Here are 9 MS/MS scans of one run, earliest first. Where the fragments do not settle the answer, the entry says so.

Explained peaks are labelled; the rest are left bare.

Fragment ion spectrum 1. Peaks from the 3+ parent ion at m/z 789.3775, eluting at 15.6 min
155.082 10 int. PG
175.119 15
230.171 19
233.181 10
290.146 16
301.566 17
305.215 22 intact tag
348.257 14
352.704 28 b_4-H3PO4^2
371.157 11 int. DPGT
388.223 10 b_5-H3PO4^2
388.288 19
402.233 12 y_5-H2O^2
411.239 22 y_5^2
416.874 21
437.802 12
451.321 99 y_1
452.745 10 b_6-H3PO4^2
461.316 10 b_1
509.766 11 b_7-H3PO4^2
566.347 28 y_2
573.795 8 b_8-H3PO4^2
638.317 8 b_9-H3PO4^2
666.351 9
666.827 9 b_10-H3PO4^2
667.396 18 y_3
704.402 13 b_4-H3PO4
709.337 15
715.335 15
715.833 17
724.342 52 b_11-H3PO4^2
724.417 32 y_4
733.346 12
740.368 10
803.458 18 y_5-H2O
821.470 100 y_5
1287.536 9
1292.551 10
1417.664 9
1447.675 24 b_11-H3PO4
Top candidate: [TMTpro]-RSSS[Phospho]AENQEGDPGTDK[TMTpro] - low; alternatively [TMTpro]-RSS[Phospho]SAENQEGDPGTDK[TMTpro] - very low; alternatively [TMTpro]-RS[Phospho]SSAENQEGDPGTDK[TMTpro] - very low

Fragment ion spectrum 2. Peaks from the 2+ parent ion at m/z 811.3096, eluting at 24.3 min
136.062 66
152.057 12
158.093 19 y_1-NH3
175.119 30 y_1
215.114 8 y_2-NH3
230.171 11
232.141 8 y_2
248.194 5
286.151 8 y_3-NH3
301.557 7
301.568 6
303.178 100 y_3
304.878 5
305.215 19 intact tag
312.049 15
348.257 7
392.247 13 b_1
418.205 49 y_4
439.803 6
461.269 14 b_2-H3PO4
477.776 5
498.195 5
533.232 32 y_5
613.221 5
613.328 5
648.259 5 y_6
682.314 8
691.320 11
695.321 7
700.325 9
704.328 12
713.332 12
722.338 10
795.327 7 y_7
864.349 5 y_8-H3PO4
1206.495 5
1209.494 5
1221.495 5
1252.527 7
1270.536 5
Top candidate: [TMTpro]-SS[Phospho]TS[Phospho]FDDDAGR - moderate; alternatively [TMTpro]-SST[Phospho]S[Phospho]FDDDAGR - very low; alternatively [TMTpro]-SS[Phospho]T[Phospho]SFDDDAGR - very low

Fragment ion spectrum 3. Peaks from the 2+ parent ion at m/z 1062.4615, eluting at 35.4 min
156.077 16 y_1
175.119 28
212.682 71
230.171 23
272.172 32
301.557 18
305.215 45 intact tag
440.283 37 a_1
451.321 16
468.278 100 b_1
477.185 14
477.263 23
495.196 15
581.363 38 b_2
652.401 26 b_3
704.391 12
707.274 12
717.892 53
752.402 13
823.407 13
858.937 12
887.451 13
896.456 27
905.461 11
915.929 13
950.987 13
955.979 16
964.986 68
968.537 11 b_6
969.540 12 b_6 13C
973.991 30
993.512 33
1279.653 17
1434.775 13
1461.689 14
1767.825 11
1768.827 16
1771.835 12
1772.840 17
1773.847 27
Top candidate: [TMTpro]-YLATSQPRPDS[Phospho]S[Phospho]GSGH - low; alternatively [TMTpro]-YLATSQPRPDS[Phospho]SGS[Phospho]GH - very low; alternatively [TMTpro]-YLATSQPRPDSS[Phospho]GS[Phospho]GH - very low

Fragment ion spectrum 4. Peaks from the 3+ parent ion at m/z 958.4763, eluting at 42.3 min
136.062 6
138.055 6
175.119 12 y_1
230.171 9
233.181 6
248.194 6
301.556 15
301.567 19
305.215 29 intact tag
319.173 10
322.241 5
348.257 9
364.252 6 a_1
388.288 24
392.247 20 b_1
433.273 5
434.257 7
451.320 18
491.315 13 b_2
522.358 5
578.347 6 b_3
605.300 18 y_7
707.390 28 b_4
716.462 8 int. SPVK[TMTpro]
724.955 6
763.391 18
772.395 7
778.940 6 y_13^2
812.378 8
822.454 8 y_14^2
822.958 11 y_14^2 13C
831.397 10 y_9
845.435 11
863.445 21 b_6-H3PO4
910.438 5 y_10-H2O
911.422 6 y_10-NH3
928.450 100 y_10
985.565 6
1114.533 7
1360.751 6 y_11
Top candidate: [TMTpro]-SVSESS[Phospho]PGDSPVK[TMTpro]PPEGSSGAAR - moderate; alternatively [TMTpro]-SVSES[Phospho]SPGDSPVK[TMTpro]PPEGSSGAAR - very low

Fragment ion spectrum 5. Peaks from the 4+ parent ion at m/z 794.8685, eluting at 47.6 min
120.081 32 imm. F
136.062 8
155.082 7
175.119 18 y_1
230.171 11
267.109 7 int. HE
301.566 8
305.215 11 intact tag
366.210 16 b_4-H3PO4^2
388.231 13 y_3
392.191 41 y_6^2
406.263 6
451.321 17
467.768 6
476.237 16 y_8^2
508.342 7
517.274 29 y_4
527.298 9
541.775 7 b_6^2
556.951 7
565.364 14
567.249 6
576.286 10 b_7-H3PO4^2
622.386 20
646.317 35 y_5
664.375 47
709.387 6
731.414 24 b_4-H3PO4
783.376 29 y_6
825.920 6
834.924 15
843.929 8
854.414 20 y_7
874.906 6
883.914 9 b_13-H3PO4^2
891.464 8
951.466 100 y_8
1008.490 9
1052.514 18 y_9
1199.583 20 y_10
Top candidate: [TMTpro]-RNSS[Phospho]PRS[Phospho]PTNSSEIFTPAHEENVR - high; alternatively [TMTpro]-RNS[Phospho]SPRS[Phospho]PTNSSEIFTPAHEENVR - very low
Chemical formula: C120[13C]7H205N39[15N]2O50P2 | Cleavages seen: 10 of 23 | Stretches of unproven order: R1-R6, S7-I14, N22-V23

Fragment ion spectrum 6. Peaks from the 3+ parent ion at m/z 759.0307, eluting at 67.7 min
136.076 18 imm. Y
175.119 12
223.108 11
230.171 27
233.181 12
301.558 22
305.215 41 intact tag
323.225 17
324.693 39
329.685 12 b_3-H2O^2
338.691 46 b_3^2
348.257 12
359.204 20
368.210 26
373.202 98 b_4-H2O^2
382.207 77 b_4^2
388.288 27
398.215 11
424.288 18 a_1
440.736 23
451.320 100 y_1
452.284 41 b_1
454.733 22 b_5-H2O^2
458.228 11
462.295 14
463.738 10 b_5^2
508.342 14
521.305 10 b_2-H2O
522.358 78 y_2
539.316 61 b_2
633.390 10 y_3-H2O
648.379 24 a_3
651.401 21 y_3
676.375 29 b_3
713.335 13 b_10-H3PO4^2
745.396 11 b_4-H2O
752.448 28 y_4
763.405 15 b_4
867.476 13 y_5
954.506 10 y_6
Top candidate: [TMTpro]-FSHSYLS[Phospho]DSDTEAK[TMTpro] - high; alternatively [TMTpro]-FSHSYLSDS[Phospho]DTEAK[TMTpro] - very low; alternatively [TMTpro]-FSHS[Phospho]YLSDSDTEAK[TMTpro] - very low
Chemical formula: C84[13C]14H150N19[15N]4O36P | Cleavages seen: 11 of 13 | Stretches of unproven order: L6-D8

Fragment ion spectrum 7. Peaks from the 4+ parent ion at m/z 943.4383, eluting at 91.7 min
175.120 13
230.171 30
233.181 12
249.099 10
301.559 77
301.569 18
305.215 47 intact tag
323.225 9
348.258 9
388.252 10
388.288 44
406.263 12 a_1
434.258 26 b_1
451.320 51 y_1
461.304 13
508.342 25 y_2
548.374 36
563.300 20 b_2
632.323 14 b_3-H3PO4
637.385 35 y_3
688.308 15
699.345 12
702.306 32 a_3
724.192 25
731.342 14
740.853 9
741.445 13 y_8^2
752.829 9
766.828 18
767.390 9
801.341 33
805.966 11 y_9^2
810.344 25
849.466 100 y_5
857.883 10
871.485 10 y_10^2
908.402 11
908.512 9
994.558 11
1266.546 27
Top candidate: [TMTpro]-EES[Phospho]YES[Phospho]SGEHESLTMESLK[TMTpro]PDEGK[TMTpro] - very low; alternatively [TMTpro]-EES[Phospho]YESS[Phospho]GEHESLTMESLK[TMTpro]PDEGK[TMTpro] - very low; alternatively [TMTpro]-EES[Phospho]YESSGEHES[Phospho]LTMESLK[TMTpro]PDEGK[TMTpro] - very low; alternatively [TMTpro]-EES[Phospho]Y[Phospho]ESSGEHESLTMESLK[TMTpro]PDEGK[TMTpro] - very low

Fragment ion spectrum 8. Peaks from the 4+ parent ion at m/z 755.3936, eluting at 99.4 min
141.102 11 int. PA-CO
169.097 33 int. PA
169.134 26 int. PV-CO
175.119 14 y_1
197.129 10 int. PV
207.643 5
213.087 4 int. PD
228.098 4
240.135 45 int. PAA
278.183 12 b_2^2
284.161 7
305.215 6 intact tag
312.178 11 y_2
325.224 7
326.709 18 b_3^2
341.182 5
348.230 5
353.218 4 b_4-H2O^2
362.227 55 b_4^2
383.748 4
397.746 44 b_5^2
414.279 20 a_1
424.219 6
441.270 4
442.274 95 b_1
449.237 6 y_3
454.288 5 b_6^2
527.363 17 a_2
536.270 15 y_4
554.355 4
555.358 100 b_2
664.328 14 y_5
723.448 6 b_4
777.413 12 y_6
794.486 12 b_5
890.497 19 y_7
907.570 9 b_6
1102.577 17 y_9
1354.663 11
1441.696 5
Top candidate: [TMTpro]-HIPAALPVS[Phospho]GTLSSSNPDLLQSHHR - very low; alternatively [TMTpro]-HIPAALPVSGTLSS[Phospho]SNPDLLQSHHR - very low; alternatively [TMTpro]-HIPAALPVSGTLSSS[Phospho]NPDLLQSHHR - very low; alternatively [TMTpro]-HIPAALPVSGTLS[Phospho]SSNPDLLQSHHR - very low

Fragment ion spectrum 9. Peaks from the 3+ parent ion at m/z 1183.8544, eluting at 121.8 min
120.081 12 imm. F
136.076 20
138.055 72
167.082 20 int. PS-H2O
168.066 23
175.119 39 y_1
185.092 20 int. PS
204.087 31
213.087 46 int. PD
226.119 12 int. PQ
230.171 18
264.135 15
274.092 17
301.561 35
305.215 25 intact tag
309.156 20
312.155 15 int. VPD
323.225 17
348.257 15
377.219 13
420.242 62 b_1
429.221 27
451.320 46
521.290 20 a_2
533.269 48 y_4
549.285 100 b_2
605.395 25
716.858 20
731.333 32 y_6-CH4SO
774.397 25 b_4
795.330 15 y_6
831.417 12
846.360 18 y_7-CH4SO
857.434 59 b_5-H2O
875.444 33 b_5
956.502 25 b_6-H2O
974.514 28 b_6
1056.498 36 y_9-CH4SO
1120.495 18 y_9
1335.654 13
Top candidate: [TMTpro]-DEPQTVPDVPSFGDS[Phospho]PPLS[Phospho]PIDM[Oxidation]DTQER - low; alternatively [TMTpro]-DEPQTVPDVPS[Phospho]FGDSPPLS[Phospho]PIDM[Oxidation]DTQER - very low; alternatively [TMTpro]-DEPQTVPDVPS[Phospho]FGDS[Phospho]PPLSPIDM[Oxidation]DTQER - very low

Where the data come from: Source organism: Mus musculus. Sample details: material: brain. The digest was prepared with trypsin. Spectra were acquired by HCD fragmentation; the instrument was Q Exactive HF.